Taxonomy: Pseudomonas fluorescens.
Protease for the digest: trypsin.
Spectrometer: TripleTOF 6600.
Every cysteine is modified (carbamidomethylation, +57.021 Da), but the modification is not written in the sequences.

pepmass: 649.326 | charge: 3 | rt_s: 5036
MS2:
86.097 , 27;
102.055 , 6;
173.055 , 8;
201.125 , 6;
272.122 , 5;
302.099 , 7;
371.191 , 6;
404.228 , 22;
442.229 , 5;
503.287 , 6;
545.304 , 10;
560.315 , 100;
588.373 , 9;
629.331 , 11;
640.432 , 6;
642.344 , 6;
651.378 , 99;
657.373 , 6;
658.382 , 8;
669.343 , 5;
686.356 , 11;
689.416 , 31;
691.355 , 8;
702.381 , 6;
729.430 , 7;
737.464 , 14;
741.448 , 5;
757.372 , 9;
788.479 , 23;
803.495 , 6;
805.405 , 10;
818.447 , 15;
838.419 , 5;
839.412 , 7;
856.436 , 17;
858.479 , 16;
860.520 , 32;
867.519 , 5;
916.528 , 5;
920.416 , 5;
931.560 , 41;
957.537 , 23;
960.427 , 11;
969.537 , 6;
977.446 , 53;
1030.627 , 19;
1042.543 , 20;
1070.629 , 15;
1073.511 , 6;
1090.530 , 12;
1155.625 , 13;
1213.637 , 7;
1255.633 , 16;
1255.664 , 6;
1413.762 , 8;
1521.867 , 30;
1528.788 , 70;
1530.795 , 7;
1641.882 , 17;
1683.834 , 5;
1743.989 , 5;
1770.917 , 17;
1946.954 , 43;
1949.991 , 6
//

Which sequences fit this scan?
LNATLDEVLGDNMGVTGAR (0.99)

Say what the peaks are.
404.228 y4, 503.287 y5, 560.315 y6, 691.355 y7, 805.405 y8, 920.416 y9, 977.446 y10, 1090.530 y11, 757.372 b7, 856.436 b8, 969.537 b9, 1255.633 b12, 960.427 y10-17, 1073.511 y11-17, 838.419 b8-18, 839.412 b8-17, 86.097 Imm-L/I, 102.055 Imm-E

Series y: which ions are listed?
y4, y5, y6, y7, y8, y9, y10 and y11.

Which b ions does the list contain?
b7, b8, b9 and b12.

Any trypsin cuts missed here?
No missed sites.

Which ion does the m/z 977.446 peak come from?
The ion at m/z 977.446 is y10, corresponding to the last 10 residues (GDNMGVTGAR), charge 1+.